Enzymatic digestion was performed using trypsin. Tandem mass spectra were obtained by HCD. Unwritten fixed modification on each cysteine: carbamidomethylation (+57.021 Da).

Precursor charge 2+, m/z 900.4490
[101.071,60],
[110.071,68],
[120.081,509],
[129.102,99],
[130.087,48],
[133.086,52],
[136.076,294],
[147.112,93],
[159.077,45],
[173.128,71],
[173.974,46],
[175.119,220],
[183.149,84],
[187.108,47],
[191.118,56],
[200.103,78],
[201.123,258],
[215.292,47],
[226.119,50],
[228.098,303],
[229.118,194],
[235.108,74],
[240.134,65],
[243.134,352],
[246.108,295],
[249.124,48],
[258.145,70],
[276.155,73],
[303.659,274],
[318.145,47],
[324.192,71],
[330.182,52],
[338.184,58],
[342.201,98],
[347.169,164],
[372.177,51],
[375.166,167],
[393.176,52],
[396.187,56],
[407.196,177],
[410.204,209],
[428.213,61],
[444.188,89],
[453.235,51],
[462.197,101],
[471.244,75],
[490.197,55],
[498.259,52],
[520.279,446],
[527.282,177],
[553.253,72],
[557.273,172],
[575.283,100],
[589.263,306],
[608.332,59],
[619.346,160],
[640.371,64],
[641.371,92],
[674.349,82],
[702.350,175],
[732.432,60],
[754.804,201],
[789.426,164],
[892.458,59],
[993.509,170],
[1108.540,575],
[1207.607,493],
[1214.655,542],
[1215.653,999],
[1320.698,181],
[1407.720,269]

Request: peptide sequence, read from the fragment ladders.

The precursor sits at m/z 900.4490 with charge 2+, so the neutral mass is 1798.883 Da.

y series, read from the C-terminus, beginning at water plus a proton (19.018):
y1 147.112: +128.094 = K
y2 276.155: +129.043 = E
y3 407.196: +131.041 = M
y4 520.279: +113.083 = L/I
y5 619.346: +99.067 = V
y6 732.432: +113.086 = L/I
y7 892.458: +160.026 = C(+57.02)
y8 993.509: +101.051 = T
y9 1108.540: +115.031 = D
y10 1207.607: +99.067 = V
y11 1320.698: +113.091 = L/I
y12 1407.720: +87.022 = S
Interval from the last y ion to the full peptide (MH+): 392.17 = a gap, left open

b ions in order from the N-terminus, measured from a proton (1.007):
b 246.108: +245.101 = possibly M + N (order not shown)
b 393.176: +147.068 = F

These steps get as far as <245.101>FSLVDTCLVLMEK, leaving the gaps open. Read L as L or I.

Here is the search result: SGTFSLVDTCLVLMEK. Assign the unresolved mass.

245.101 = SGT (calculated 245.101)
The peptide's calculated mass is 1798.885 Da.

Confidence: high, 99%
Assignments:
ion	m/z
Imm-F	120.081
y1-H2O	129.102
y1-NH3	130.087
y1	147.112
b3-H2O	228.098
b3	246.108
y2-H2O	258.145
y2	276.155
b4-H2O	375.166
b4	393.176
y3	407.196
b5-H2O	462.197
int DTCL	490.197
y4	520.279
b6-H2O	575.283
y5	619.346
b7-H2O	674.349
y6	732.432
y7	892.458
y8	993.509
y9	1108.540
y10	1207.607
y11	1320.698
y12	1407.720
Likely also present: EVIELPLTNPELFQR (2+, m/z 899.49): y1 175.119, b2 229.118, b3 342.201, b4 471.244, y6 789.426, y10 1214.655